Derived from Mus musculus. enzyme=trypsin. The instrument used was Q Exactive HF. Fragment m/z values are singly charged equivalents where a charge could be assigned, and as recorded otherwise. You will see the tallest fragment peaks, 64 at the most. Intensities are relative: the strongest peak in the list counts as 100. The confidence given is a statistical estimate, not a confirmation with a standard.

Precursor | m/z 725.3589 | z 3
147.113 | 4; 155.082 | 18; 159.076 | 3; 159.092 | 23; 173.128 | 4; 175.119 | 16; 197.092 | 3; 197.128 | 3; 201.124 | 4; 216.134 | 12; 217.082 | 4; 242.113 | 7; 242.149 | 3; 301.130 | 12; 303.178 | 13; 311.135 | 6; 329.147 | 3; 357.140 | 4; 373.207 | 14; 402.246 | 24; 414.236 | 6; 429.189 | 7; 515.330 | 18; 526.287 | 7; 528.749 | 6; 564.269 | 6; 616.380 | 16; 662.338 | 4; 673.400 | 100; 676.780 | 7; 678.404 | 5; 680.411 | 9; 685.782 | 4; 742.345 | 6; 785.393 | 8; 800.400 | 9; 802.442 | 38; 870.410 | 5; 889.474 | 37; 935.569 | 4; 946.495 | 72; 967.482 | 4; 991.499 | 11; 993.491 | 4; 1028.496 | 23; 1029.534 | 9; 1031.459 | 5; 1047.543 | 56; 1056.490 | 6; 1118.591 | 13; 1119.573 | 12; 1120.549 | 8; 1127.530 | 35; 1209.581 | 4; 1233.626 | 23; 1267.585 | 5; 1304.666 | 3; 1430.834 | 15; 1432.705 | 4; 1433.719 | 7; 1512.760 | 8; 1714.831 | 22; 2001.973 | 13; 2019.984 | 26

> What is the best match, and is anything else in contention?
GPSSIYHQWATGSEGTLVQR - 0.99

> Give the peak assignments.
175.119: y1
303.178: y2
402.246: y3
515.330: y4
616.380: y5
673.400: y6
802.442: y7
889.474: y8
946.495: y9
1047.543: y10
1304.666: y12
785.393: y14^2
2019.984: y18
155.082: b2
242.113: b3
329.147: b4
742.345: b7
870.410: b8
1056.490: b9
528.749: b9^2
1127.530: b10
564.269: b10^2
1029.534: y10-18
1714.831: y15-18
2001.973: y18-18
311.135: b4-18
1267.585: b12-18
1028.496: a9
159.076: int. TG
173.128: int. SI-28
201.124: int. SI
217.082: int. SE
301.130: int. YH
429.189: int. YHQ
159.092: Imm-W

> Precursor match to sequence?
Expected m/z 725.3590; deviation -0.2 ppm.

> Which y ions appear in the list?
y1, y2, y3, y4, y5, y6, y7, y8, y9, y10, y12, y14 and y18.

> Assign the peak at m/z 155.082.
m/z 155.082 is labelled b2, which refers to the first 2 residues (GP), charge 1+.